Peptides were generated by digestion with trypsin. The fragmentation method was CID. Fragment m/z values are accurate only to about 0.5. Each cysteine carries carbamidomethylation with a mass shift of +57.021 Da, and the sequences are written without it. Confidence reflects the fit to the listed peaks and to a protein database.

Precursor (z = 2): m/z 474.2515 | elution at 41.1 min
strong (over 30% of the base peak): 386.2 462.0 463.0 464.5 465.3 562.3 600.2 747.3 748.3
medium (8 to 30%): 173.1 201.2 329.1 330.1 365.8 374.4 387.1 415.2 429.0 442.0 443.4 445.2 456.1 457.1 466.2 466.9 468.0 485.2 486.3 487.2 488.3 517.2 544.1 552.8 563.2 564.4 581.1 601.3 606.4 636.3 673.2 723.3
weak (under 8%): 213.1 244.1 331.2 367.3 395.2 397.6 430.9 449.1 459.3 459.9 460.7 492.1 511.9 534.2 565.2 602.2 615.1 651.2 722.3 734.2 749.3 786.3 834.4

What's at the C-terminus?
R, that is, arginine.

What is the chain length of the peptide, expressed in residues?
It has 8 residues.

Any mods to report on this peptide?
No, none to report.

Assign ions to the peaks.
- 386.2: y3
- 485.2: y4
- 600.2: y5
- 747.3: y6
- 374.4: y6²⁺
- 834.4: y7
- 201.2: b2
- 562.3: b5
- 330.1: b3-H2O
- 445.2: b4-H2O
- 173.1: a2
- 534.2: a5
- 465.3: prec-H2O²⁺
- 387.1: y3 13C
- 486.3: y4 13C
- 563.2: b5 13C
- 601.3: y5 13C
- 748.3: y6 13C

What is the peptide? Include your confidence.
LSFDVPNR [secure]

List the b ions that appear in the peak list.
b2 and b5.

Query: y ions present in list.
y3, y4, y5, y6 and y7.

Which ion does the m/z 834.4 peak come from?
m/z 834.4 is assigned as y7, that is, the last 7 residues (SFDVPNR), charge 1+.

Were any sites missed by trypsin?
The peptide contains none.